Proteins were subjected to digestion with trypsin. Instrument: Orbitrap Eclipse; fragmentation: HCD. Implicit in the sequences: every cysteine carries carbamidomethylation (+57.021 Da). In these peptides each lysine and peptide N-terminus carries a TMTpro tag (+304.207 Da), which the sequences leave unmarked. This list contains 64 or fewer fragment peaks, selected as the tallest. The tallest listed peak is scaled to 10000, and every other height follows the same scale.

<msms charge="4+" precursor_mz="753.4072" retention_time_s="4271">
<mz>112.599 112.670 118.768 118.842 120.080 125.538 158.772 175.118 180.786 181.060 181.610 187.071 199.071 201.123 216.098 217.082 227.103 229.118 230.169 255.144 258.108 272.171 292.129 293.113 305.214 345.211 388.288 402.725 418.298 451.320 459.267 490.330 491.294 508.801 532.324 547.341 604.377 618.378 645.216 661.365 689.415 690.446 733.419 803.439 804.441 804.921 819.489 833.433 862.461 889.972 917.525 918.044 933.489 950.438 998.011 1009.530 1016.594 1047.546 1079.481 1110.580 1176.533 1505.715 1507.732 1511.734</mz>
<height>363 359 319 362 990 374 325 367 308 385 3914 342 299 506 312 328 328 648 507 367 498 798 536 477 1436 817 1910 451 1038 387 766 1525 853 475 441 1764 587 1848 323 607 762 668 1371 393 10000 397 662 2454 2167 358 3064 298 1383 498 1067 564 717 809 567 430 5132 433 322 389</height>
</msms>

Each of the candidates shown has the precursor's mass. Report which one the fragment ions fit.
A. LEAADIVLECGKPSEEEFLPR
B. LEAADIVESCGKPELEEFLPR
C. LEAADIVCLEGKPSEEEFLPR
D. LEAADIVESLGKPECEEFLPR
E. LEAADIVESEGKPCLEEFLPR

The peptide is LEAADIVESLGKPECEEFLPR (D). Tally of matched b and y ions: 13 for A, 15 for B, 13 for C, 21 for D and 15 for E.

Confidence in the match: near certain
Fragment matches:
- 175.118: y(1)+
- 272.171: y(2)+
- 532.324: y(4)+
- 661.365: y(5)+
- 950.438: y(7)+
- 1079.481: y(8)+
- 1176.533: y(9)+
- 804.921: y(10)++
- 833.433: y(11)++
- 889.972: y(12)++
- 933.489: y(13)++
- 998.011: y(14)++
- 1047.546: y(15)++
- 418.298: b(1)+
- 547.341: b(2)+
- 618.378: b(3)+
- 689.415: b(4)+
- 804.441: b(5)+
- 917.525: b(6)+
- 1016.594: b(7)+
- 918.044: b(12)++
- 255.144: y(2)-NH3+
- 187.071: AD internal
- 199.071: ES-H2O internal
- 201.123: SL internal
- 217.082: ES internal
- 227.103: PE internal
- 229.118: DI internal
- 258.108: AAD internal
- 490.330: GK internal
- 645.216: PECEE internal
- 690.446: SLGK internal
- 120.080: immonium F
- 305.214: tag ion